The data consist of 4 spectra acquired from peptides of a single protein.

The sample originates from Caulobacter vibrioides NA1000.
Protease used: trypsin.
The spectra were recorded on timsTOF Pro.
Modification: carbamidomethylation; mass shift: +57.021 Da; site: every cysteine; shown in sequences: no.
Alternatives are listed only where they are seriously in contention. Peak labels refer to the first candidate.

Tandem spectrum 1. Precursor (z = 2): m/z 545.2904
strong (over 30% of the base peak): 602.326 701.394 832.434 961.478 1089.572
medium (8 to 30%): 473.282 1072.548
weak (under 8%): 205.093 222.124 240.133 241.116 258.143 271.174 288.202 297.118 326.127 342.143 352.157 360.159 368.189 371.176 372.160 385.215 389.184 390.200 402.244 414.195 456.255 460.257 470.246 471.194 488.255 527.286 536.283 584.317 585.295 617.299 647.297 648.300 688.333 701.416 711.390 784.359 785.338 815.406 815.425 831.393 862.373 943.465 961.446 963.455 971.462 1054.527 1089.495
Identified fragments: 288.202 y2, 402.244 y3, 473.282 y4, 602.326 y5, 701.394 y6, 832.434 y7, 961.478 y8, 258.143 b2, 389.184 b3, 488.255 b4, 617.299 b5, 688.333 b6, 271.174 y2-NH3, 385.215 y3-NH3, 456.255 y4-NH3, 584.317 y5-H2O, 585.295 y5-NH3, 815.406 y7-NH3, 943.465 y8-H2O, 240.133 b2-H2O, 241.116 b2-NH3, 371.176 b3-H2O, 372.160 b3-NH3, 470.246 b4-H2O, 784.359 b7-H2O, 785.338 b7-NH3, 460.257 a4, 536.283 precursor-H2O²⁺, 1089.572 precursor, 360.159 internal EMV, 414.195 internal VEAN
Leading candidate: KEMVEANLR
How sure: 99%
Other possibilities: none in contention

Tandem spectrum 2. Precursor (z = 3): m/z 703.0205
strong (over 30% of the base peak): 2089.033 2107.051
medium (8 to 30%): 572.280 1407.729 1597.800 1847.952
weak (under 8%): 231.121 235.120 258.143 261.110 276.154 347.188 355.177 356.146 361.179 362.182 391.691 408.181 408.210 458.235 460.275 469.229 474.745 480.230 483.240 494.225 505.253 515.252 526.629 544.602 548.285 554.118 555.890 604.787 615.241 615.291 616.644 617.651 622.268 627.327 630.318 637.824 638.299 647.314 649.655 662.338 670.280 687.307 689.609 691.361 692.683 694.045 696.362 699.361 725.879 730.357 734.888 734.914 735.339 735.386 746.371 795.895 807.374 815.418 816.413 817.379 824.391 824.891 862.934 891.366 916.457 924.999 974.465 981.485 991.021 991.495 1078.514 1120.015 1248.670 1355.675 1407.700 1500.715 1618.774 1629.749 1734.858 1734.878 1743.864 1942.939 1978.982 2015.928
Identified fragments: 276.154 y2, 347.188 y3, 460.275 y4, 815.418 y7, 408.210 y7²⁺, 916.457 y8, 1355.675 y12, 734.888 y13²⁺, 1597.800 y14, 1734.858 y15, 1847.952 y16, 1978.982 y17, 824.391 b14²⁺, 258.143 y2-H2O, 725.879 y13-H2O²⁺, 981.485 y17-NH3²⁺, 355.177 b3-H2O, 622.268 b5-NH3, 735.339 b6-NH3, 1500.715 b13-H2O, 1629.749 b14-H2O, 1942.939 b17-H2O, 2107.051 precursor, 356.146 internal PEE, 469.229 internal PEEL, 735.386 y13²⁺ 13C, 824.891 b14²⁺ 13C
Leading candidate: QMLHEIGREPTPEELAEK
How sure: 99%
Other possibilities: none in contention

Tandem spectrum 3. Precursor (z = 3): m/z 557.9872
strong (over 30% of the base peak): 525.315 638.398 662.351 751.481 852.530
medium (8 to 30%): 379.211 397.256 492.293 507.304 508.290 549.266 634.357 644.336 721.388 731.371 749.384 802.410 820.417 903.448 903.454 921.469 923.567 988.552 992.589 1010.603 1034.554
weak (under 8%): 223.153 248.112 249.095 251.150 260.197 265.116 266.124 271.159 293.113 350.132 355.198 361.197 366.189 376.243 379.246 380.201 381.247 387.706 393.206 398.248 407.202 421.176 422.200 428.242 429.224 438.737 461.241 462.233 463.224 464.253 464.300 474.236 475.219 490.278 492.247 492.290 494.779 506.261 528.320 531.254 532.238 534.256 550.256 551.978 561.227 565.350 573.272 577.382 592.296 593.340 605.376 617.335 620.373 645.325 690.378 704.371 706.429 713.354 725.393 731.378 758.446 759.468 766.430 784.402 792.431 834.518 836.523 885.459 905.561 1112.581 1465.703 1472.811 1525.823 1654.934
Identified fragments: 260.197 y2, 397.256 y3, 525.315 y4, 638.398 y5, 751.481 y6, 376.243 y6²⁺, 852.530 y7, 923.567 y8, 1010.603 y9, 1472.811 y13, 492.247 b4, 549.266 b5, 662.351 b6, 749.384 b7, 820.417 b8, 921.469 b9, 461.241 b9²⁺, 1034.554 b10, 1525.823 b14, 379.246 y3-H2O, 507.304 y4-H2O, 508.290 y4-NH3, 834.518 y7-H2O, 905.561 y8-H2O, 992.589 y9-H2O, 474.236 b4-H2O, 475.219 b4-NH3, 531.254 b5-H2O, 532.238 b5-NH3, 644.336 b6-H2O, 645.325 b6-NH3, 731.371 b7-H2O, 366.189 b7-H2O²⁺, 802.410 b8-H2O, 903.454 b9-H2O, 464.253 a4, 634.357 a6, 721.388 a7, 551.978 precursor-H2O³⁺, 251.150 internal HL, 265.116 internal YE-CO, 266.124 internal QH, 293.113 internal YE, 350.132 internal YEG, 379.211 internal IQH, 492.293 internal IIQH
Leading candidate: KAYEGLSATIIQHLK
How sure: 99%
Other possibilities: none in contention

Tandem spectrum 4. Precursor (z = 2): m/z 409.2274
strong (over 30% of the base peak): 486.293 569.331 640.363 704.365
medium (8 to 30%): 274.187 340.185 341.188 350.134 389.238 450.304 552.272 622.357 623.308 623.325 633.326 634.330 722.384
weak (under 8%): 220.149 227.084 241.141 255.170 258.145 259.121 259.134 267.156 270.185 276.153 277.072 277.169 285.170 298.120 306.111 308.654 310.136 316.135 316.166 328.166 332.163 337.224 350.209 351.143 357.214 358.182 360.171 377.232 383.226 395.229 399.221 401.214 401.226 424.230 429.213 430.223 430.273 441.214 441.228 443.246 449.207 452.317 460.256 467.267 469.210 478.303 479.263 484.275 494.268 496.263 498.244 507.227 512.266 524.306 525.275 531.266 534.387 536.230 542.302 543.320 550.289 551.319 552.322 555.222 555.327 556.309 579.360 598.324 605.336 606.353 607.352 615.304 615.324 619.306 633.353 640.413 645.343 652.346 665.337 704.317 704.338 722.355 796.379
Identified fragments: 276.153 y2, 389.238 y3, 486.293 y4, 633.326 y5, 704.365 y6, 332.163 b3, 429.213 b4, 542.302 b5, 258.145 y2-H2O, 259.134 y2-NH3, 569.331 y5-CH4SO, 615.324 y5-H2O, 308.654 y5-NH3²⁺, 640.363 y6-CH4SO, 478.303 b5-CH4SO, 340.185 internal PLE, 358.182 internal M[Oxidation]PL
Leading candidate: LAM[Oxidation]PLEK
How sure: 99%
Other possibilities: none in contention

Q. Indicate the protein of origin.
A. RNA polymerase sigma factor RpoD (rpoD, P52324).

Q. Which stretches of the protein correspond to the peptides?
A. KAYEGLSATIIQHLK (283-297), KEMVEANLR (416-424), QMLHEIGREPTPEELAEK (508-525), LAMPLEK (526-532).

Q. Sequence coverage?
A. The protein has 652 residues and they cover 49 of them (8%).